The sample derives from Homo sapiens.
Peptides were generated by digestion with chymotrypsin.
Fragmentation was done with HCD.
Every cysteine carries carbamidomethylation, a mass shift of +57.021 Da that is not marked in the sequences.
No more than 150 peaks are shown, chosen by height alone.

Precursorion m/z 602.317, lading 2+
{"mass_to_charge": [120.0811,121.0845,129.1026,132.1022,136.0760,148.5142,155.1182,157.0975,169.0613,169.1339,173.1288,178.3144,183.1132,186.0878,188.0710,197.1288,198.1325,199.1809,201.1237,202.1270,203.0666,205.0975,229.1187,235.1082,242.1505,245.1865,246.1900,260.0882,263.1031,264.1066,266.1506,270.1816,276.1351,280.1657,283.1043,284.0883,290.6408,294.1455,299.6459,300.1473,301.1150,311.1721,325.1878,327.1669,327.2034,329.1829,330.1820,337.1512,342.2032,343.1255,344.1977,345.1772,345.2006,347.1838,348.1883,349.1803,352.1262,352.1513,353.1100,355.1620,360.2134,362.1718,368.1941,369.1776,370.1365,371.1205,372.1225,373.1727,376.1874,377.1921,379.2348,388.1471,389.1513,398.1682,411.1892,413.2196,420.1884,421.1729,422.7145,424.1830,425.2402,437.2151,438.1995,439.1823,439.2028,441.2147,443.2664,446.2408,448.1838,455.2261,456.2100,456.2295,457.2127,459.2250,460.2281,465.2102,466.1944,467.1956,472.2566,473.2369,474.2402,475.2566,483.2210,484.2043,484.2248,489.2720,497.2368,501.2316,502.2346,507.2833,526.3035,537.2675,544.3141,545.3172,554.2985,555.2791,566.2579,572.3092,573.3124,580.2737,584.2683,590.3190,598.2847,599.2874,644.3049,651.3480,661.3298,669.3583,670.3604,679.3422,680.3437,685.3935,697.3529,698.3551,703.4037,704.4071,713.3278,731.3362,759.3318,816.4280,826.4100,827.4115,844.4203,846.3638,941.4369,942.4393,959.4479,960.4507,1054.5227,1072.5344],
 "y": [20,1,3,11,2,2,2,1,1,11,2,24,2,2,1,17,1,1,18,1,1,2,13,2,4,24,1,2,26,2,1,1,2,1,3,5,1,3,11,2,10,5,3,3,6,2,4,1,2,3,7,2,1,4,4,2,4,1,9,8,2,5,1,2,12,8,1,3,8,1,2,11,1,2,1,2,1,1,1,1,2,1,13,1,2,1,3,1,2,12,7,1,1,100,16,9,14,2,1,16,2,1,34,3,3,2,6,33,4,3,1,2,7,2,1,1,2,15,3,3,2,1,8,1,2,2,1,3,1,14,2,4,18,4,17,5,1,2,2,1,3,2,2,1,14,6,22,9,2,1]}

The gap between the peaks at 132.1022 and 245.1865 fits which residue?
That is a gap of 113.0843, so it matches leucine or isoleucine (L/I) (residue mass 113.0841).

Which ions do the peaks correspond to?
132.1022,y1
245.1865,y2
360.2134,y3
507.2833,y4
703.4037,y6
186.0878,b2
301.1150,b3
388.1471,b4
501.2316,b5
598.2847,b6
697.3529,b7
844.4203,b8
959.4479,b9
1072.5344,b10
342.2032,y3-H2O
489.2720,y4-H2O
685.3935,y6-H2O
169.0613,b2-NH3
283.1043,b3-H2O
284.0883,b3-NH3
370.1365,b4-H2O
371.1205,b4-NH3
483.2210,b5-H2O
484.2043,b5-NH3
580.2737,b6-H2O
679.3422,b7-H2O
826.4100,b8-H2O
941.4369,b9-H2O
1054.5227,b10-H2O
473.2369,a5
669.3583,a7
816.4280,a8
260.0882,GDS internal
344.1977,PVF internal
362.1718,VFD internal
373.1727,GDSI internal
376.1874,FDL internal
459.2250,PVFD internal
475.2566,VFDL internal
572.3092,PVFDL internal
120.0811,F immonium
121.0845,F immonium 13C
246.1900,y2 13C
345.2006,PVF internal 13C
372.1225,b4-NH3 13C
377.1921,FDL internal 13C
389.1513,b4 13C
460.2281,PVFD internal 13C
474.2402,a5 13C
484.2248,b5-H2O 13C
502.2346,b5 13C
573.3124,PVFDL internal 13C
599.2874,b6 13C
670.3604,a7 13C
680.3437,b7-H2O 13C
698.3551,b7 13C
704.4071,y6 13C
827.4115,b8-H2O 13C
942.4393,b9-H2O 13C
960.4507,b9 13C

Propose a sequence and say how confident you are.
QGDSIPVFDLL
Assignment confidence: firm, 99%
Other possibilities: none in contention

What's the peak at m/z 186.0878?
At m/z 186.0878: b2, corresponding to the first 2 residues (QG), charge 1+.

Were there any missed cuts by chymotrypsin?
Cleavage did not occur after F8 and L10; the total is 2.

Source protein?
6-phosphogluconolactonase (PGLS, O95336), residues 135 to 145.

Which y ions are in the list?
y1, y2, y3, y4 and y6.